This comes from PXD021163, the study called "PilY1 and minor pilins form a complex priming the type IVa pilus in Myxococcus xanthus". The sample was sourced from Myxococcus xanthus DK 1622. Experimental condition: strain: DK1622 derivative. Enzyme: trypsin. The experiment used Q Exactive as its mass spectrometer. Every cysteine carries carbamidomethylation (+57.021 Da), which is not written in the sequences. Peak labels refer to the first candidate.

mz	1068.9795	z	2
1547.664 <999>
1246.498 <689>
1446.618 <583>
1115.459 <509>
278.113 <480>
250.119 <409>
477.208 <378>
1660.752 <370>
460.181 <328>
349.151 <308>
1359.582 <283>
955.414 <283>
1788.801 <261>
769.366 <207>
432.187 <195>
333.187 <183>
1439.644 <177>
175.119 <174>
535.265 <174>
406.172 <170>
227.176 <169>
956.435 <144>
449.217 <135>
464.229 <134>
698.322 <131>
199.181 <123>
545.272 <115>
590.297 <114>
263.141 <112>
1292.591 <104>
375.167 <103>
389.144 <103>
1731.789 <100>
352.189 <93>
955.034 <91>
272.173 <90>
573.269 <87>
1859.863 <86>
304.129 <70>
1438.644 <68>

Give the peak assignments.
175.119	y1+ +R
333.187	y3+ +SA
464.229	y4+ +M
535.265	y5+ +A
698.322	y6+ +Y
769.366	y7+ +A
1115.459	y10+ +CGE
1246.498	y11+ +M
1359.582	y12+ +L
1446.618	y13+ +S
1547.664	y14+ +T
1660.752	y15+ +I
1731.789	y16+ +A
1788.801	y17+ +G
1859.863	y18+ +A
278.113	b2+ +NY
349.151	b3+ +A
406.172	b4+ +G
477.208	b5+ +A
590.297	b6+ +I
389.144	b4-NH3+
460.181	b5-NH3+
573.269	b6-NH3+
250.119	a2+
449.217	a5+

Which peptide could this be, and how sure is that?
* NYAGAITSLMCGEAYAMSAR [almost certain, 99%]

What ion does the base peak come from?
m/z 1547.664, ion y14+, the last 14 residues (TSLMCGEAYAMSAR), charge 1+.

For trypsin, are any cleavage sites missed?
No.